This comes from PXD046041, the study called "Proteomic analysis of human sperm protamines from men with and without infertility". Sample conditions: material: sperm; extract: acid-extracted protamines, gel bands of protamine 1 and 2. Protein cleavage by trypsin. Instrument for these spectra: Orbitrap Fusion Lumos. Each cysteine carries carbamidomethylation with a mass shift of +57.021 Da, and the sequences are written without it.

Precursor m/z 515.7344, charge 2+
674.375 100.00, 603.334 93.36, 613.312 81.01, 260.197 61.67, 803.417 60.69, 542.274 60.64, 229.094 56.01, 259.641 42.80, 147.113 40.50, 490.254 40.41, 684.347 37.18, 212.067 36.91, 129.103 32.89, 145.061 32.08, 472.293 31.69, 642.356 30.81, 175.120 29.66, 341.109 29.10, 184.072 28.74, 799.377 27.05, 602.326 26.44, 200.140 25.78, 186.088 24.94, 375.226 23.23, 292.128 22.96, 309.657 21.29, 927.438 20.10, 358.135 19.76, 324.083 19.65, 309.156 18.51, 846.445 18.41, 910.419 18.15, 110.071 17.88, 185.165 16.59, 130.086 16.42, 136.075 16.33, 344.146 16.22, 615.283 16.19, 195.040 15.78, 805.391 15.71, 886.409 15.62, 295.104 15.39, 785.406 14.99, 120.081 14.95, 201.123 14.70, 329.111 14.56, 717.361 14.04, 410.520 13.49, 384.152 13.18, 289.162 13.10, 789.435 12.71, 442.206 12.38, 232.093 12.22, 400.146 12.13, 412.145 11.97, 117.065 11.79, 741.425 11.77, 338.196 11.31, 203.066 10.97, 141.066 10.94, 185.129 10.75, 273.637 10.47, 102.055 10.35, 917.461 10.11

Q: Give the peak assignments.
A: a2 117.065, imm. F 120.081, imm. Y 136.075, b2 145.061, y1 175.120, b3 232.093, int AGY 292.128, b4-H2O 329.111, b5-H2O 400.146, y4 542.274, y5 613.312, y6 684.347, y7 799.377, y8 886.409

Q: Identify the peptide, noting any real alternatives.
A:
1) SGSDAAGYFR (high)

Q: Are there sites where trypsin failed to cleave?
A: No missed sites.

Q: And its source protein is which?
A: Testis-specific H1 histone (H1-7, Q75WM6), residues 112 to 121.

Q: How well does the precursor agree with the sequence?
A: By calculation the m/z is 515.7331, which means an error of +2.6 ppm.

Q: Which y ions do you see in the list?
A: y1, y4, y5, y6, y7 and y8.